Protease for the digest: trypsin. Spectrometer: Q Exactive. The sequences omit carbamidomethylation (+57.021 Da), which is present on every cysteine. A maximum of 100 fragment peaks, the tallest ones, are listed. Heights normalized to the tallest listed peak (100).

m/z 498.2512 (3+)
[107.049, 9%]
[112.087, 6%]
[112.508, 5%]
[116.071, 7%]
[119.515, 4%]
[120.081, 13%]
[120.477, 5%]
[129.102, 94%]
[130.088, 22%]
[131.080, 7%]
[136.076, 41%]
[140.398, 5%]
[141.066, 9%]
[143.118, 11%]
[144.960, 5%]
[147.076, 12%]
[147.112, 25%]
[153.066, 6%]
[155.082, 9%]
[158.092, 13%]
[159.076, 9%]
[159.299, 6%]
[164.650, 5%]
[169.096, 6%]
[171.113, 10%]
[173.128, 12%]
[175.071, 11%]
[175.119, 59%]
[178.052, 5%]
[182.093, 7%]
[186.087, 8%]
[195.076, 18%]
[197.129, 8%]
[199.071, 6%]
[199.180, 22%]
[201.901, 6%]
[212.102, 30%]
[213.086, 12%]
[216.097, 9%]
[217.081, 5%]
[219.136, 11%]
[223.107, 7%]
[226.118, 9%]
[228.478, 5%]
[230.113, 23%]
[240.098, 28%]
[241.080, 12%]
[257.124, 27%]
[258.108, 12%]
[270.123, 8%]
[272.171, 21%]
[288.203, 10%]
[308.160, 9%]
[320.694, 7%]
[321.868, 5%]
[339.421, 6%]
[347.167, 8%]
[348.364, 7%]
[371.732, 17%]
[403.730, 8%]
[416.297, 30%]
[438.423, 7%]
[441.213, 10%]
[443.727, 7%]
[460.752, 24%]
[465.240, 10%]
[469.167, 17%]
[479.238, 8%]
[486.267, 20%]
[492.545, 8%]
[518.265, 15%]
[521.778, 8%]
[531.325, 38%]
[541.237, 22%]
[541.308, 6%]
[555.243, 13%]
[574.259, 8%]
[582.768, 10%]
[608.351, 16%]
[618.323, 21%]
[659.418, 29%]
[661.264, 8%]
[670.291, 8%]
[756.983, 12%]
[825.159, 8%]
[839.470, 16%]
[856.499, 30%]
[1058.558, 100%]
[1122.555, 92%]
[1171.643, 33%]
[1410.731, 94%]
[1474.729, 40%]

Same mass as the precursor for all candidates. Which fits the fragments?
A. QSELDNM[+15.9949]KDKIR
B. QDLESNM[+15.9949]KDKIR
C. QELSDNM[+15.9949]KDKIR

Chosen: C (QELSDNM[+15.9949]KDKIR).

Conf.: high
Explained peaks:
1058.558,y9-CH4SO
1122.555,y9
175.119,y1
531.325,y4
1171.643,y10-CH4SO
856.499,y7-CH4SO
416.297,y3
659.418,y5
240.098,b2-H2O
460.752,y7++
230.113,a2
618.323,y10++
486.267,y8-CH4SO++
371.732,y6-CH4SO++
518.265,y8++
555.243,b5-H2O
158.092,y1-NH3
241.080,b2-NH3
258.108,b2
288.203,y2
403.730,y6++
112.087,immonium R-NH3